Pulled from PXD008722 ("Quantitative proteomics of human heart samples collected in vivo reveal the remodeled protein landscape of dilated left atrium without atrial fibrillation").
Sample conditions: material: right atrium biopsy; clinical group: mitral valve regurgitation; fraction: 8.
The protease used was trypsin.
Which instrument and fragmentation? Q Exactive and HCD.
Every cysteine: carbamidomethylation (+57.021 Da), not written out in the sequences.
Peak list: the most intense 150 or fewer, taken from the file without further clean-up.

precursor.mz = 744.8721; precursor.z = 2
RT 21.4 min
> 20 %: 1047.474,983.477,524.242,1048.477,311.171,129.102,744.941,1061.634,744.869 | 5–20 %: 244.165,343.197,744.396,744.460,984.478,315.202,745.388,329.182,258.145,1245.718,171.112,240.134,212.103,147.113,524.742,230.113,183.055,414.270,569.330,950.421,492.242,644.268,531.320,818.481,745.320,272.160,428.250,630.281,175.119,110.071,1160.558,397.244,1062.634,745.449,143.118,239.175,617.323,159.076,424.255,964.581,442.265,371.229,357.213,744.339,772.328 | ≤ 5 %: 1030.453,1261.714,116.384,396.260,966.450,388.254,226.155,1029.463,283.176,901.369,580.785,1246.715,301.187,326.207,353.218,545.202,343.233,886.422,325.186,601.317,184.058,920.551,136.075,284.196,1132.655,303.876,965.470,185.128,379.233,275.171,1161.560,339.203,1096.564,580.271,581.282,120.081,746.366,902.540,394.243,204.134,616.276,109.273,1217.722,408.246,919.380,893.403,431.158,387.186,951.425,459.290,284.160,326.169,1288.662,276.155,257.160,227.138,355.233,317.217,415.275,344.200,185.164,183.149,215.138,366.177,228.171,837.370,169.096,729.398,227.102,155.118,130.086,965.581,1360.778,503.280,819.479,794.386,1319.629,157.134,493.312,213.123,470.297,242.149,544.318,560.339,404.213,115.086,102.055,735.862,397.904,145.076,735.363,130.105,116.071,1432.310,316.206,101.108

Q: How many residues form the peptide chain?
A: 14 residues.

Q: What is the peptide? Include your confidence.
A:
* VASALPGM[+15.9949]ENVQEK [99%]

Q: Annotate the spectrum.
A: [(147.113, "y1+ +K"), (276.155, "y2+ +E"), (404.213, "y3+ +Q"), (503.280, "y4+ +V"), (617.323, "y5+ +N"), (893.403, "y7+ +M[+15.9949]E"), (950.421, "y8+ +G"), (1047.474, "y9+ +P"), (524.242, "y9++"), (1160.558, "y10+ +L"), (580.785, "y10++"), (171.112, "b2+ +VA"), (258.145, "b3+ +S"), (329.182, "b4+ +A"), (442.265, "b5+ +L"), (129.102, "y1-H2O+"), (130.086, "y1-NH3+"), (387.186, "y3-NH3+"), (886.422, "y8-CH4SO+"), (983.477, "y9-CH4SO+"), (1029.463, "y9-H2O+"), (1030.453, "y9-NH3+"), (492.242, "y9-CH4SO++"), (1096.564, "y10-CH4SO+"), (240.134, "b3-H2O+"), (311.171, "b4-H2O+"), (424.255, "b5-H2O+"), (143.118, "a2+"), (301.187, "a4+"), (414.270, "a5+"), (735.862, "precursor-H2O++"), (744.869, "precursor++"), (212.103, "ASA-H2O internal"), (230.113, "ASA internal"), (272.160, "SAL internal"), (339.203, "ALPG internal"), (343.197, "ASAL internal"), (431.158, "PGM[+15.9949]E internal"), (545.202, "PGM[+15.9949]EN internal"), (644.268, "PGM[+15.9949]ENV internal"), (101.108, "immonium K"), (102.055, "immonium E"), (130.105, "y1-H2O+ iso1"), (344.200, "ASAL internal iso1"), (415.275, "a5+ iso1"), (524.742, "y9++ iso1"), (581.282, "y10++ iso1"), (951.425, "y8+ iso1"), (984.478, "y9-CH4SO+ iso1"), (1048.477, "y9+ iso1"), (1161.560, "y10+ iso1")]

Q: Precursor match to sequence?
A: Calculated m/z 744.8718 implies an error of +0.4 ppm.

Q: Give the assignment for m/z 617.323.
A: The m/z 617.323 peak is y5+, meaning the last 5 residues (NVQEK), charge 1+.

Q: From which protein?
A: Ras-related protein Rab-6B (RAB6B, Q9NRW1), residues 170 to 183.